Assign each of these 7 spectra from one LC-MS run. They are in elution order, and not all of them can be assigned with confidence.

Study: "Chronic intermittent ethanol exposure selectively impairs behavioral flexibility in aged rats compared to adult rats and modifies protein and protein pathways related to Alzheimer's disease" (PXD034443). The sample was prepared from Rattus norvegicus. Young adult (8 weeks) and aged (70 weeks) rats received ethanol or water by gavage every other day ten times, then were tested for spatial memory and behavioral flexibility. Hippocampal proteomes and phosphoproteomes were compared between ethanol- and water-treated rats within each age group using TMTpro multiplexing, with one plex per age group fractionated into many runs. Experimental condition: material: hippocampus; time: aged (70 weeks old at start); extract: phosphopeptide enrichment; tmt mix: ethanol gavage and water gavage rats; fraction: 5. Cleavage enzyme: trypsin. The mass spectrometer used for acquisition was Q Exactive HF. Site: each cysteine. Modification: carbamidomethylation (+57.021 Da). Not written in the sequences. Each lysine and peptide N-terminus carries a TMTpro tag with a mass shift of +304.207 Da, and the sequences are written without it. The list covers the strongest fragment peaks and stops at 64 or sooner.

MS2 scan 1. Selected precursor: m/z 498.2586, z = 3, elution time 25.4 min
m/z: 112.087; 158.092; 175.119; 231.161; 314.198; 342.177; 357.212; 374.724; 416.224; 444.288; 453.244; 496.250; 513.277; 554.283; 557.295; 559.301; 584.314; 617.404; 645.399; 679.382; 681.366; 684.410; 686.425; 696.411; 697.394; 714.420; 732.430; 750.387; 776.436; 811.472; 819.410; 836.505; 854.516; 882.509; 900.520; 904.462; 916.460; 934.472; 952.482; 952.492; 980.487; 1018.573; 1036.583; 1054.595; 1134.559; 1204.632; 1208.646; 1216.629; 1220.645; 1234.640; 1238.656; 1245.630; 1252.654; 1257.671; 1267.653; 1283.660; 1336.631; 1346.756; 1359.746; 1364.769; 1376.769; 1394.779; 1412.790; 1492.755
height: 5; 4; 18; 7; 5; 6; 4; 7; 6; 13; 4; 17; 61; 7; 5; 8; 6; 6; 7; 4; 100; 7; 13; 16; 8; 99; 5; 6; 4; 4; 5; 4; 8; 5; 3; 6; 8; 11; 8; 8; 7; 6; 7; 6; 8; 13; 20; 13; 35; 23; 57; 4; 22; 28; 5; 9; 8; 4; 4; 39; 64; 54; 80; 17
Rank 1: RPSS(+79.97)PAPGPSR [probable, 95%]
Explained intensity: 40%
Peak assignments: 112.087 -> immonium R-17 | 158.092 -> y1-17 | 175.119 -> y1 | 231.161 -> b1^2 | 314.198 -> b3-18^2 | 342.177 -> y3-17 | 416.224 -> y4 | 496.250 -> y5-17 | 513.277 -> y5 | 584.314 -> y6 | 617.404 -> a3 | 645.399 -> b3 | 681.366 -> y7 | 714.420 -> b4-98 | 750.387 -> y8-98 | 811.472 -> b5-98 | 882.509 -> b6-98 | 934.472 -> y10-98 | 952.492 -> a6 | 980.487 -> b6 | 1036.583 -> b8-98 | 1134.559 -> b8 | 1492.755 -> p

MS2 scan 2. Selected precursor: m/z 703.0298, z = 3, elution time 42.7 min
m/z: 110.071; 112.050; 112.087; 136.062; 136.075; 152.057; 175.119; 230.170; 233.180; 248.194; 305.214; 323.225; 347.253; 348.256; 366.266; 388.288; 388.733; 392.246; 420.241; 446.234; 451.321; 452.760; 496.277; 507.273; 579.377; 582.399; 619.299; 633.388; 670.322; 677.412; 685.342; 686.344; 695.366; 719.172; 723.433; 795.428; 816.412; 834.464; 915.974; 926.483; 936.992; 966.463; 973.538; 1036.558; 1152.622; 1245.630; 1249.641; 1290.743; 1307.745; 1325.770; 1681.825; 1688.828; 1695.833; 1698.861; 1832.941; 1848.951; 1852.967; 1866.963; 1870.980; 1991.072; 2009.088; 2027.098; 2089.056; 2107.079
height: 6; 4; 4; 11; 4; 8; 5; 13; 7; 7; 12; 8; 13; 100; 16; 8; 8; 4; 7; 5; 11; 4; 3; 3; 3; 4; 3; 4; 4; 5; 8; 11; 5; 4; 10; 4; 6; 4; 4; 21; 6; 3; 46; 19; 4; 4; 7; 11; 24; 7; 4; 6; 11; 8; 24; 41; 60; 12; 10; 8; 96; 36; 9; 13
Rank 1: DSLRQS(+79.97)PSEGSQK [probable, 95%]
Explained intensity: 19%
Peak assignments: 112.087 -> immonium R-17 | 305.214 -> cleaved tag | 388.733 -> b4^2 | 392.246 -> a1 | 420.241 -> b1 | 451.321 -> y1 | 452.760 -> b5^2 | 507.273 -> b2 | 579.377 -> y2 | 619.299 -> b8-18^2 | 695.366 -> y10-98^2 | 723.433 -> y4 | 795.428 -> y12-98^2 | 834.464 -> y5-18 | 973.538 -> b6-98 | 1036.558 -> y7 | 2107.079 -> p

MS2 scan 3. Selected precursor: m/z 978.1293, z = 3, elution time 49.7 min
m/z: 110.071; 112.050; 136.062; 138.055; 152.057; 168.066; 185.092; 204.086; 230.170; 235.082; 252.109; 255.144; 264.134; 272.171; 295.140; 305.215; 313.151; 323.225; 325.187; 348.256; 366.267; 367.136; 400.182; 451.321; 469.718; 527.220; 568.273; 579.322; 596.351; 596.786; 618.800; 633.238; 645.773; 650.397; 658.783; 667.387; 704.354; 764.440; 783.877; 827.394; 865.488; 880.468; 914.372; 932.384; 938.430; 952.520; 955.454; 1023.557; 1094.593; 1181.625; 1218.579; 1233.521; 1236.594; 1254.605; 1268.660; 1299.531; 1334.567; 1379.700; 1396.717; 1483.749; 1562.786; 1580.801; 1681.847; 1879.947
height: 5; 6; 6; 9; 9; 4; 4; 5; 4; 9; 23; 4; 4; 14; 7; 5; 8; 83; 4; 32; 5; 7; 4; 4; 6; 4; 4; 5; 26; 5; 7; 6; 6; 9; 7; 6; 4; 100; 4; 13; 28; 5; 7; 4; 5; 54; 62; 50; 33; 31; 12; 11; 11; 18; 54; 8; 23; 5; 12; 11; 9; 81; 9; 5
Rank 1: NHDS(+79.97)SQPTTPSQSSAASTPAPNLPR [uncertain, 60%]; NHDSS(+79.97)QPTTPSQSSAASTPAPNLPR [uncertain, 40%]
The fragments leave the site open.
Peak assignments for the leading candidate: 110.071 -> immonium H | 185.092 -> int PS | 255.144 -> y2-17 | 272.171 -> y2 | 295.140 -> int SQP-18 | 305.215 -> cleaved tag | 313.151 -> int SQP | 325.187 -> int PNL | 400.182 -> int PSQS | 527.220 -> b6^2 | 579.322 -> y5-17 | 596.351 -> y5 | 667.387 -> y6 | 764.440 -> y7 | 783.877 -> b12-98^2 | 827.394 -> b5-98 | 865.488 -> y8 | 952.520 -> y9 | 955.454 -> b6-98 | 1023.557 -> y10 | 1094.593 -> y11 | 1181.625 -> y12 | 1233.521 -> b8-18 | 1254.605 -> b9-98 | 1268.660 -> y13 | 1334.567 -> b9-18 | 1379.700 -> y14-17 | 1396.717 -> y14 | 1483.749 -> y15 | 1562.786 -> y16-18 | 1580.801 -> y16 | 1681.847 -> y17 | 1879.947 -> y19

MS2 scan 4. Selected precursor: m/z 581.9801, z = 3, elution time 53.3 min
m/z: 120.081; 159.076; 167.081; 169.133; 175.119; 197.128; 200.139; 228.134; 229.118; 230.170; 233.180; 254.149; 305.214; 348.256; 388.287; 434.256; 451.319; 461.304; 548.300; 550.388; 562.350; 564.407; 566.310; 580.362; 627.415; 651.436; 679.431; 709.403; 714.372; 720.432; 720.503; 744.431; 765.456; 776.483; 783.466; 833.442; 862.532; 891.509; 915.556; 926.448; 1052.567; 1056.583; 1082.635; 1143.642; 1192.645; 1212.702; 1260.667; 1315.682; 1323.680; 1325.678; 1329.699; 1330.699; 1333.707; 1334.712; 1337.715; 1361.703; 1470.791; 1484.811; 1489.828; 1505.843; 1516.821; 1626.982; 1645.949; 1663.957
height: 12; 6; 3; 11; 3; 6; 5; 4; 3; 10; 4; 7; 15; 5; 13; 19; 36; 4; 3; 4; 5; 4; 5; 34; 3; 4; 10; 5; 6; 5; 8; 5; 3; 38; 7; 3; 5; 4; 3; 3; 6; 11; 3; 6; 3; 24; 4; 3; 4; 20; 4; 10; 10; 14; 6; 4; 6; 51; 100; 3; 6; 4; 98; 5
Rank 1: EPS(+79.97)NPDRLK [probable, 90%]
Explained intensity: 16%
Peak assignments: 305.214 -> cleaved tag | 434.256 -> b1 | 451.319 -> y1 | 564.407 -> y2 | 714.372 -> b4-98 | 720.503 -> y3 | 915.556 -> y5-17 | 926.448 -> b6-98 | 1212.702 -> y8-98

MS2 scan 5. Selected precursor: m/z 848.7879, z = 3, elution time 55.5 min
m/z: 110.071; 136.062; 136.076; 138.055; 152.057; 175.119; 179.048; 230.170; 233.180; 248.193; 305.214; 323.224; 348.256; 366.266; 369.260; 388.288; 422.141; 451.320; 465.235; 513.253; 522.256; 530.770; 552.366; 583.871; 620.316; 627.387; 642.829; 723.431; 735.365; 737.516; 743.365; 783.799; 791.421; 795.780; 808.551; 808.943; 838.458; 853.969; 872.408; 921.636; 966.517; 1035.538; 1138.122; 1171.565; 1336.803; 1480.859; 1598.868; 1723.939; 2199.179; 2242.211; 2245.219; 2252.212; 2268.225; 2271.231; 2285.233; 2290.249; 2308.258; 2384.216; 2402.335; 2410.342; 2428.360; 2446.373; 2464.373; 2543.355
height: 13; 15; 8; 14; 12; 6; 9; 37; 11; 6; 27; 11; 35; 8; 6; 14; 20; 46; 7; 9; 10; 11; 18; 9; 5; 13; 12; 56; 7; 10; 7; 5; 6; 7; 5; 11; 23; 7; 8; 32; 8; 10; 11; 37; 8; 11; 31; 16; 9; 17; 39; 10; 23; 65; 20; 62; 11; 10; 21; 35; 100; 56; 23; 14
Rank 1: KALGSTSGTS(+79.97)QDGNTK [probable, 90%]; KALGSTSGT(+79.97)SQDGNTK [outside chance, 5%]
The fragments leave the site open.
Explained intensity: 24%
Peak assignments for the leading candidate: 305.214 -> cleaved tag | 369.260 -> b1^2 | 451.320 -> y1 | 552.366 -> y2 | 583.871 -> b6^2 | 627.387 -> b7^2 | 723.431 -> y4 | 737.516 -> b1 | 808.551 -> b2 | 838.458 -> y5 | 921.636 -> b3 | 966.517 -> y6 | 1035.538 -> y7-98 | 1480.859 -> b10-98 | 1723.939 -> b12-98

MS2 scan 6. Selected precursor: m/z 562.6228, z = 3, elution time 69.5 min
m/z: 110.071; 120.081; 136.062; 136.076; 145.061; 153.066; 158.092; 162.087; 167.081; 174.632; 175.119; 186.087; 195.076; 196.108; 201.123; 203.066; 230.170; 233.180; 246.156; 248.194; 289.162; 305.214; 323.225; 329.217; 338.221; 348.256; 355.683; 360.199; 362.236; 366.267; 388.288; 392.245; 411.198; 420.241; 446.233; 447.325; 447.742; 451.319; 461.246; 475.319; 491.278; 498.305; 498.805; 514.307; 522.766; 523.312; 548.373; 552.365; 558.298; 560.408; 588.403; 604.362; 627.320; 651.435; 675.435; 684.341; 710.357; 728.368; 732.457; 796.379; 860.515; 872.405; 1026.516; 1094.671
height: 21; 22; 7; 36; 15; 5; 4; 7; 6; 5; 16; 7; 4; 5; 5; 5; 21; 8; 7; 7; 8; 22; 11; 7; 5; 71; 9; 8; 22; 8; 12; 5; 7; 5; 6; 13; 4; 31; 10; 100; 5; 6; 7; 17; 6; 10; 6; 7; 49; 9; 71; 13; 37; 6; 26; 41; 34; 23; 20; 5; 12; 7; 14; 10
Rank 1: GLLSGQTS(+79.97)PTNAR [secure, 99%]
Explained intensity: 47%
Peak assignments: 145.061 -> int SG | 158.092 -> y1-17 | 175.119 -> y1 | 186.087 -> int GQ | 201.123 -> int LS | 246.156 -> y2 | 305.214 -> cleaved tag | 360.199 -> y3 | 362.236 -> b1 | 447.325 -> a2 | 461.246 -> y4 | 475.319 -> b2 | 558.298 -> y5 | 560.408 -> a3 | 588.403 -> b3 | 627.320 -> y6-98 | 675.435 -> b4 | 728.368 -> y7-98 | 732.457 -> b5 | 860.515 -> b6

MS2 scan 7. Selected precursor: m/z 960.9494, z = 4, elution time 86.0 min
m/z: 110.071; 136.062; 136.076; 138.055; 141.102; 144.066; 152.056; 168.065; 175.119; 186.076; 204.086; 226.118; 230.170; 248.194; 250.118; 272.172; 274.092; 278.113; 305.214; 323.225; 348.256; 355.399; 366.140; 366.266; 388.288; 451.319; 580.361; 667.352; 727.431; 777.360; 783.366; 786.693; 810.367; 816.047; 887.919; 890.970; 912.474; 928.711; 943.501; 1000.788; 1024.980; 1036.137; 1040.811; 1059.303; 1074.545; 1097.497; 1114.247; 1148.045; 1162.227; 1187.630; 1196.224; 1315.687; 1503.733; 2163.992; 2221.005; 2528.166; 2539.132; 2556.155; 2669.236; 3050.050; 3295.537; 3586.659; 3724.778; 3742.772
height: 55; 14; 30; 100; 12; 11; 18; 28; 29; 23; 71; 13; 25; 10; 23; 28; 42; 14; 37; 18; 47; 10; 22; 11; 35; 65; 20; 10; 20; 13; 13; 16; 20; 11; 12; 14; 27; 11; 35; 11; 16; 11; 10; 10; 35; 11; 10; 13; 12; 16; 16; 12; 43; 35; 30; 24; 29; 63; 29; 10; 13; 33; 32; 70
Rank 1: VVDRQEEGNGDSGGS(+79.97)FQNGHAQLMTDFEK [favoured, 70%]; VVDRQEEGNGDS(+79.97)GGSFQNGHAQLMTDFEK [outside chance, 20%]
The fragments leave the site open.
Peak assignments for the leading candidate: 110.071 -> immonium H | 305.214 -> cleaved tag | 451.319 -> y1 | 580.361 -> y2 | 727.431 -> y3 | 943.501 -> y5 | 1024.980 -> b17-98^2 | 1074.545 -> y6 | 1097.497 -> y16^2 | 1187.630 -> y7 | 1315.687 -> y8 | 1503.733 -> b11 | 2556.155 -> b22-98 | 2669.236 -> b23-98